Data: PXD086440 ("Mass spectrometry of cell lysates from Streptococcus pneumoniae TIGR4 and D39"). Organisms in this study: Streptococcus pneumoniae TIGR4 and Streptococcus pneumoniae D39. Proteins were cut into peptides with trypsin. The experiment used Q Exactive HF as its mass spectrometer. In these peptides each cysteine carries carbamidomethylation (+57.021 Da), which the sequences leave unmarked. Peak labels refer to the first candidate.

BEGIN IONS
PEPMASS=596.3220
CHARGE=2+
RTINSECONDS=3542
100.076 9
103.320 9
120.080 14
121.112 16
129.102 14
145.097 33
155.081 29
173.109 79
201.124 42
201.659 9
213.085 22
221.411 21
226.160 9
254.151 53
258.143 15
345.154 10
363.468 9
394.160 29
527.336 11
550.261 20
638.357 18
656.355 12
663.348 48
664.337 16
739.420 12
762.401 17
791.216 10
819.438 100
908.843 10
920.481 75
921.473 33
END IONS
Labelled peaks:
| m/z | ion |
|---|---|
| 145.097 | a2 |
| 155.081 | b2-H2O |
| 201.124 | int(TV) |
| 213.085 | int(PD) |
| 254.151 | b3-H2O |
| 258.143 | int(VTG) |
| 394.160 | y3 |
| 550.261 | y4 |
| 663.348 | y5 |
| 762.401 | y6 |
| 819.438 | y7 |
| 920.481 | y8 |
Plausible peptides:
#1 ATVTGVLRPDY (99%)
PTMs: none
Chemical formula: C53H86N14O17
Calculated mass: 1190.6295 Da
Backbone bonds with an ion: 6 of 10
Species: Streptococcus pneumoniae
Neutral mass: 1190.629 Da